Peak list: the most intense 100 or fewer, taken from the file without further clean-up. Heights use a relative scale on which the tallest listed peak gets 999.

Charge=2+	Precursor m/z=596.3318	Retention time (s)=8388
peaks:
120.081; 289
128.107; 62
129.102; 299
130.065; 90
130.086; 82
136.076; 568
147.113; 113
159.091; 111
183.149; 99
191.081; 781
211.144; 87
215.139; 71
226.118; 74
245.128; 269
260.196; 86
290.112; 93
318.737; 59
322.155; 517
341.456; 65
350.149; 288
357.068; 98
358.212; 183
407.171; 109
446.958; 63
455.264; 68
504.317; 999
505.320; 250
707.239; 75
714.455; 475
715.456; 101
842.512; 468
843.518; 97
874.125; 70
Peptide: YWGAPLPFIK
Confidence: 99%
Molecular formula: C62H86N12O12
Bonds covered: 6 of 9
Protein match: Leucine--tRNA ligase (leuS, B9L687)
Residues whose order the peaks leave open: Y1-W2, P5-L6, P7-F8
Annotated peaks: {"504.317": "y4", "136.076": "imm Y", "322.155": "a2", "714.455": "y6", "842.512": "y8", "129.102": "y1-H2O", "120.081": "imm F", "350.149": "b2", "245.128": "internal PF", "505.320": "y4 isotope", "358.212": "internal LPF", "147.113": "y1", "159.091": "imm W", "407.171": "b3", "715.456": "y6 isotope", "183.149": "internal PL-CO", "843.518": "y8 isotope", "211.144": "internal PL", "260.196": "y2", "130.086": "y1-NH3", "226.118": "internal GAP", "455.264": "internal PLPF"}

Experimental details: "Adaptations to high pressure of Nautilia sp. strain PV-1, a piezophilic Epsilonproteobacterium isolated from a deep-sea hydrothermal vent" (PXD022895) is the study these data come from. Origin (species): Nautilia sp. PV-1. Cells lysed in Laemmli buffer with sonication and urea, SDS-PAGE gel bands trypsin-digested, peptides desalted on a precolumn and separated on a 75 µm nano column; label-free spectral counting on Q Exactive HF with nanoelectrospray. Sample conditions: strain: PV-1; material: cells; genome: NZ_CP026530. Digestion enzyme: trypsin. Measurements were performed with Q Exactive HF as the instrument.